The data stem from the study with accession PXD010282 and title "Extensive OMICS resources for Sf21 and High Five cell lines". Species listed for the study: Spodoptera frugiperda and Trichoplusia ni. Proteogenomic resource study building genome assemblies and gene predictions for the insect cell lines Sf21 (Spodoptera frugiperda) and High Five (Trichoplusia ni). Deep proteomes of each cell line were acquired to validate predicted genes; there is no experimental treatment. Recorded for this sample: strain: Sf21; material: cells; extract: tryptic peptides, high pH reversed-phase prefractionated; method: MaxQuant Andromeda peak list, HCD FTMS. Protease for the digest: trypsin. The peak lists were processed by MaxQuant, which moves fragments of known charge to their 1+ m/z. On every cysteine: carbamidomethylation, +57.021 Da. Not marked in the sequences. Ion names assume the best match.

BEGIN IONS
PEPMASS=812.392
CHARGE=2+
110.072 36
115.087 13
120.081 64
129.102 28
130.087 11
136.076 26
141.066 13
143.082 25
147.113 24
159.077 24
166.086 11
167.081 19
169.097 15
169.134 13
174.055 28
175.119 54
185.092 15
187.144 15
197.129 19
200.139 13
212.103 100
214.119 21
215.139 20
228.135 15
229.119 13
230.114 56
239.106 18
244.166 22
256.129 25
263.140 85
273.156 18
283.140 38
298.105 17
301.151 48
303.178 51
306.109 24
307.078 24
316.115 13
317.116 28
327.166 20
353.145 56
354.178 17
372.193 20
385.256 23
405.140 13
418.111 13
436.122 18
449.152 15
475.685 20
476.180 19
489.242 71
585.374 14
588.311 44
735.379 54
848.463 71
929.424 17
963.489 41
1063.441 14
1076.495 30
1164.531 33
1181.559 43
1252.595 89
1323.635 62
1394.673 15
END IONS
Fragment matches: 115.09 is AA-CO internal, 120.08 is immonium F, 141.07 is b2-H2O+, 143.08 is AA internal, 159.08 is b2+, 175.12 is y1+, 212.10 is b3-H2O+, 214.12 is AAA internal, 229.12 is DL internal, 230.11 is b3+, 273.16 is a4+, 283.14 is b4-H2O+, 301.15 is b4+, 303.18 is y2+, 354.18 is b5-H2O+, 405.14 is AW[+31.9898]D internal, 476.18 is AAW[+31.9898]D internal, 489.24 is y4+, 588.31 is y5+, 735.38 is y6+, 848.46 is y7+, 963.49 is y8+, 1164.53 is y9-NH3+, 1181.56 is y9+, 1252.60 is y10+, 1323.64 is y11+, 1394.67 is y12+
Interpretation: ASAAAAW[+31.9898]DLFVGEQR (highly likely)
Modified residues: dioxidation on W7
Chemical formula: C71H106N20O24
Theoretical neutral mass: 1622.7689 Da
Intensity explained: 57%
Bonds covered: 12 of 14
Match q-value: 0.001
Neutral mass: 1622.769 Da
Residues whose order the peaks leave open: A1-S2, G12-E13